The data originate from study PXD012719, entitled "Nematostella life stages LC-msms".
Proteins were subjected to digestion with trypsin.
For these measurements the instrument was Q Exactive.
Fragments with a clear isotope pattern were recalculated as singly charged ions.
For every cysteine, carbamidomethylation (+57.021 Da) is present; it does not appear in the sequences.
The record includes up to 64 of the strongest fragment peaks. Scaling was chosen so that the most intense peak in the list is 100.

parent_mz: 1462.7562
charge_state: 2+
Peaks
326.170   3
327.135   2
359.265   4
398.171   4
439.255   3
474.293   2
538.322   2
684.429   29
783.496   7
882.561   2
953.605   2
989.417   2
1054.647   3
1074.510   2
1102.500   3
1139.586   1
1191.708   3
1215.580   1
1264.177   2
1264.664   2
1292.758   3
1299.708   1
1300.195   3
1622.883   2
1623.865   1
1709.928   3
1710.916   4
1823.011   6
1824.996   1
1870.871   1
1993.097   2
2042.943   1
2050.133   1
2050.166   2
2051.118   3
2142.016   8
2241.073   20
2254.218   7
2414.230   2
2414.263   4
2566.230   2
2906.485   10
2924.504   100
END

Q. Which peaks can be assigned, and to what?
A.
359.265 y3 +LVK
474.293 y4 +D
684.429 y6 +PL
783.496 y7 +V
882.561 y8 +V
953.605 y9 +A
1054.647 y10 +T
1191.708 y11 +H
1292.758 y12 +T
1622.883 y15 +CGL
1709.928 y16 +S
1823.011 y17 +L
1993.097 y19 +GI
2050.133 y20 +G
2254.218 y22 +GF
2414.263 y23 +C
1264.177 y24²⁺ +L
1299.708 y25²⁺ +A
327.135 b2 +YY
398.171 b3 +A
989.417 b9
1102.500 b10 +I
1215.580 b11 +L
1870.871 b17
2042.943 b19 +TA
2142.016 b20 +V
2241.073 b21 +V
2566.230 b24 +PLD
1074.510 a10
2924.504 precursor
326.170 int PLD
439.255 int PLDL
538.322 int PLDLV

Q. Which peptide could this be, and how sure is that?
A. YYALCGFGGILSCGLTHTAVVPLDLVK (prob. 0.99)

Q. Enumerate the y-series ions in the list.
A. y3, y4, y6, y7, y8, y9, y10, y11, y12, y15, y16, y17, y19, y20, y22, y23, y24 and y25.

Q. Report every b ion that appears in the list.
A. b2, b3, b9, b10, b11, b17, b19, b20, b21 and b24.

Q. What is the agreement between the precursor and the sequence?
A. A theoretical m/z of 1462.7561 puts the error at +0.1 ppm.

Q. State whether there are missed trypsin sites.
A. Zero missed sites.